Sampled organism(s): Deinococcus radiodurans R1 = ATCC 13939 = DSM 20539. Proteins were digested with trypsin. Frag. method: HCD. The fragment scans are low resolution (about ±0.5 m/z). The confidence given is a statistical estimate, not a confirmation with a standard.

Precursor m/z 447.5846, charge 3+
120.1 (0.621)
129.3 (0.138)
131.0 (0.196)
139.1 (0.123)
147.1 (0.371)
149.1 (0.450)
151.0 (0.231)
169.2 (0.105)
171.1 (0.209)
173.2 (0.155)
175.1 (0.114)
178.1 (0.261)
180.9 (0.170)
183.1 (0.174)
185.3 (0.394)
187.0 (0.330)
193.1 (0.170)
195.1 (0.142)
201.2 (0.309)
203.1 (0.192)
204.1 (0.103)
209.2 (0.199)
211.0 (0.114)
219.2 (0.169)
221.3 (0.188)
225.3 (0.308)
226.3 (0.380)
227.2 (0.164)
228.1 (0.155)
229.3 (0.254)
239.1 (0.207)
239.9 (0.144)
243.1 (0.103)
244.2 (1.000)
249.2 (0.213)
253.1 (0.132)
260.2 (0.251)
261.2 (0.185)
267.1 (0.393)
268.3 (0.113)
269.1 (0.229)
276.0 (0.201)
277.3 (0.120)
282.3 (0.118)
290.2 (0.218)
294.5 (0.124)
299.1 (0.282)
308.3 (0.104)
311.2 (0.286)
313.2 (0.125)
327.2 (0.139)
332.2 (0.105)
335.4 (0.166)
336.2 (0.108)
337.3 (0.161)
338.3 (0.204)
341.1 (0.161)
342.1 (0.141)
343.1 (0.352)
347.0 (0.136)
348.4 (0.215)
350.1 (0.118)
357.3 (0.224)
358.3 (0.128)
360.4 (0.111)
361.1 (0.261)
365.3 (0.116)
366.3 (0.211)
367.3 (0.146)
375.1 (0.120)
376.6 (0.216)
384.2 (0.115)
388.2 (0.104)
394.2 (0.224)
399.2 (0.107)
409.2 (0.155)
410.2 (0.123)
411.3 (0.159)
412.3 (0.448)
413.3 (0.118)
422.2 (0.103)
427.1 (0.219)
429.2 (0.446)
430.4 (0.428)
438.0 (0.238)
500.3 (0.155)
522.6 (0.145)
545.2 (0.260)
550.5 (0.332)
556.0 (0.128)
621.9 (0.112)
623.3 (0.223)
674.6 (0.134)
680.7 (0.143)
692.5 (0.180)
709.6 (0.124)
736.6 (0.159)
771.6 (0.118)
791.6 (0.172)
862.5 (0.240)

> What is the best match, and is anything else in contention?
VIEHAVFGMLPK, firm

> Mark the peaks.
120.1 Imm-F
147.1 y1
185.3 a2
226.3 y2-18
244.2 y2
347.0 y6(2+)
357.3 y3
500.3 y9(2+)
550.5 b5
692.5 y6
862.5 y8

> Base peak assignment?
The peak at m/z 244.2 is the ion y2, which here means the last 2 residues (PK), charge 1+.

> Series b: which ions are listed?
b5.